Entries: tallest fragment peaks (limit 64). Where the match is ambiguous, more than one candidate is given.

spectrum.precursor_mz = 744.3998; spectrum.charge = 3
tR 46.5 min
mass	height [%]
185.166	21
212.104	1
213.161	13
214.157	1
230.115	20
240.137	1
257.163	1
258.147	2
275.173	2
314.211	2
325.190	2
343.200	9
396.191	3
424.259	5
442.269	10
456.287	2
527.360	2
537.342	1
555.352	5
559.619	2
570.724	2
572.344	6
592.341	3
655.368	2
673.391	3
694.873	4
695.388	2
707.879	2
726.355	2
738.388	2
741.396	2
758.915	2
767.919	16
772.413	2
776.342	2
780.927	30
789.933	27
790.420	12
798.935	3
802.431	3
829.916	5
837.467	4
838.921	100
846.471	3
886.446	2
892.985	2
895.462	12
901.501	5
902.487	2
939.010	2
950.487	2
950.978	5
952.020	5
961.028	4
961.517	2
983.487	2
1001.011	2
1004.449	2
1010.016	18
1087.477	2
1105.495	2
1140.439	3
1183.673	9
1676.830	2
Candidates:
1. VITQIPGATS[+79.9663]PGKVETPSLQK: 85%
2. VITQIPGAT[+79.9663]SPGKVETPSLQK: 15%
PTMs: phosphorylation on S10; Monoisotopic mass: 2230.1610 Da; Error: +7.4 ppm; Intensity explained: 74%; Bonds covered: 11 of 20; Organism: Mus musculus; Neutral mass: 2230.178 Da; Stretches of unproven order: V1-I2, P6-A8, T9-S10, P11-K13, P17-L19, Q20-K21
Peak annotations for the leading candidate:
a2 185.166
internal TQ-H2O 212.104
b2 213.161
internal TQ 230.115
y2-H2O 257.163
y2-NH3 258.147
y2 275.173
b3 314.211
internal ITQ-H2O 325.190
internal ITQ 343.200
b4-H2O 424.259
b4 442.269
internal ITQI 456.287
a5 527.360
b5-H2O 537.342
b5 555.352
y5 572.344
y11^2+ 592.341
y6 673.391
y13^2+ 726.355
precursor-H2O^3+ 738.388
y15-H3PO4^2+ 741.396
y16-H3PO4^2+ 789.933
y7 802.431
y16-H2O^2+ 829.916
y16^2+ 838.921
y17-H3PO4^2+ 846.471
y17-H2O^2+ 886.446
y17^2+ 895.462
y8 901.501
y18-H2O^2+ 950.487
y18-NH3^2+ 950.978
y19-H3PO4^2+ 961.028
y19-H2O^2+ 1001.011
y19^2+ 1010.016
y11 1183.673
y16 1676.830

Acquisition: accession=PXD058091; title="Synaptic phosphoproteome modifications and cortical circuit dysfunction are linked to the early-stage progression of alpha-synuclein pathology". Sample source (organism): Mus musculus. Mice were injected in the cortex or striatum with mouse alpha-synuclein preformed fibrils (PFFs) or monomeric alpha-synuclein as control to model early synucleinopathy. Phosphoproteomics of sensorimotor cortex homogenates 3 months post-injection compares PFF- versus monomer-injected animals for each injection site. Sample conditions: strain: C57; material: sensorimotor cortex homogenate; treatment: alpha-synuclein preformed fibrils; time: 3 months post-injection; extract: phosphopeptide enrichment (PolyMAC). Cleavage enzyme: trypsin. MS2 spectra: HCD, acquired on Orbitrap Fusion Lumos.